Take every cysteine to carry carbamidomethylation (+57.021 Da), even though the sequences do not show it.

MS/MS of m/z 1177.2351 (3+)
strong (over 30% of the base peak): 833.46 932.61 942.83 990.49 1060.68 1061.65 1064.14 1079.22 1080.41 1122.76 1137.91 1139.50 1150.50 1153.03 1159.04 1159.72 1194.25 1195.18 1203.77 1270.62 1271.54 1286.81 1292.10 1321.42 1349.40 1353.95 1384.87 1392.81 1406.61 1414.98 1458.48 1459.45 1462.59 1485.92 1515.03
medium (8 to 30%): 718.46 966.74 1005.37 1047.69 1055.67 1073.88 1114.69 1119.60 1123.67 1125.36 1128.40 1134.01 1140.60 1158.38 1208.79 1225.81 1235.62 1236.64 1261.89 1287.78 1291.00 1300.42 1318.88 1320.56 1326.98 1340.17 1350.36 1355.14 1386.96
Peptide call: DKEEIFEVGDEGMSLHDLAQLLQVDESDIVR
How sure: high, 99%
Formula: C151H241N39O56S; Monoisotopic mass: 3528.6930 Da; Precursor mass error: -2.7 ppm; Explained intensity: 37%; Cleavages seen: 13 of 30; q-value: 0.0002; Protein match: Translation initiation factor IF-2, chloroplastic (CHLRE_07g341850v5, A0A2K3DKN2); Residues: 349-379; Measured neutral mass: 3528.683 Da; Order not shown by the fragments: D1-I5, D10-D17, E26-R31
Interpreted peaks: y26++ 1458.48, y23++ 1270.62, y9+ 1060.68, b20++ 1122.76, y7+ 833.46, b8+ 990.49, b24++ 1349.40, y9+ M+1 1061.65, y27++ or b27++ 1515.03, y13+ 1485.92, y8+ 932.61, y25++ 1384.87, y11+ 1286.81, y12+ 1414.98, b22++ 1235.62, y23-H2O++ 1261.89, b9+ 1047.69, y11+ M+1 1287.78, b17++ 966.74, y6+ 718.46, y24++ 1320.56

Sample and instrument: Organism: Chlamydomonas reinhardtii. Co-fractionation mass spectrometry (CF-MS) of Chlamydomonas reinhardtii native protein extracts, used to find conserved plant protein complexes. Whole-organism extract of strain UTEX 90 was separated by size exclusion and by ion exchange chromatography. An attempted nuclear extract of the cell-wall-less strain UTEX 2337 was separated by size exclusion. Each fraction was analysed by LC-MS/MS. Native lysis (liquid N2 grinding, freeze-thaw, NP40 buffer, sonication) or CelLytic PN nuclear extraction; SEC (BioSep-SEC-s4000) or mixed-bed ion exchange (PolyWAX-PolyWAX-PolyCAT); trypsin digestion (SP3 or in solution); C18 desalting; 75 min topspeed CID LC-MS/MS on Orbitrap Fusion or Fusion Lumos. The sample: run type: fraction series; strain: UTEX 2337 (cell wall-less); material: whole cells; extract: nuclear extract (CelLytic PN kit); method: size exclusion fractionation (BioSep-SEC-s4000), Orbitrap Fusion; fraction: 27. The protease here was trypsin. Fragment tolerance: 0.5 m/z.